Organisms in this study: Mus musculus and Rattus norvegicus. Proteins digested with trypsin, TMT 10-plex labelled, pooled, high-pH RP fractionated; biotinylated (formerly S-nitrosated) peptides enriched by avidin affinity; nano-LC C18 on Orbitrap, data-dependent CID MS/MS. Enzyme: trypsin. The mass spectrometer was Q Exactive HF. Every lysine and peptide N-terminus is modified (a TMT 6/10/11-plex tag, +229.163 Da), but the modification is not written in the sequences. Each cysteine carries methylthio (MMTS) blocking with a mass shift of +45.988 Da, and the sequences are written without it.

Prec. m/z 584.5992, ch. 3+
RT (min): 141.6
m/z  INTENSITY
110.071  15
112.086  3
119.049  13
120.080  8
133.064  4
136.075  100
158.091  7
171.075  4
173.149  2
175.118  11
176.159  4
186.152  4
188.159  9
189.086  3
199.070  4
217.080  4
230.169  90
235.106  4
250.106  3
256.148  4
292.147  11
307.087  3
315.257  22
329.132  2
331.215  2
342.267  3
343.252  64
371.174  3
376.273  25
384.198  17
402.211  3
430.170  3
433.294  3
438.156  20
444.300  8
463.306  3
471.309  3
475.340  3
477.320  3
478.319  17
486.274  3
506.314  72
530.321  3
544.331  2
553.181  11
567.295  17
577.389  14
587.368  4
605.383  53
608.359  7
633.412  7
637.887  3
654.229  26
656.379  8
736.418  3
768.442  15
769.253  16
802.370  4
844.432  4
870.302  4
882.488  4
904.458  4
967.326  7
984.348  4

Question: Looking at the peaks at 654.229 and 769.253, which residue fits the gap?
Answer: It works out to 115.024, which fits aspartate (D) (residue mass 115.027).

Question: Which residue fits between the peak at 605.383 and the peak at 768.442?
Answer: Gap: 163.059 | Match: tyrosine (Y) | Residue mass: 163.063

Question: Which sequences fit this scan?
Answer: LYVYNTDTDNCR
Assignment confidence: 0.99
Runners-up: -

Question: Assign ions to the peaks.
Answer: y1 (175.12), y3 (438.16), y4 (553.18), y5 (654.23), y6 (769.25), y7 (870.30), y8 (984.35), b1 (343.25), b2 (506.31), b3 (605.38), b4 (768.44), b5 (882.49), y1-NH3 (158.09), y2-NH3 (307.09), y8-NH3 (967.33), b3-H2O (587.37), a1 (315.26), a2 (478.32), a3 (577.39), internal TD-CO (189.09), internal TD-H2O (199.07), internal TD (217.08), Imm-R-NH3 (112.09), Imm-Y (136.08), intact tag (230.17)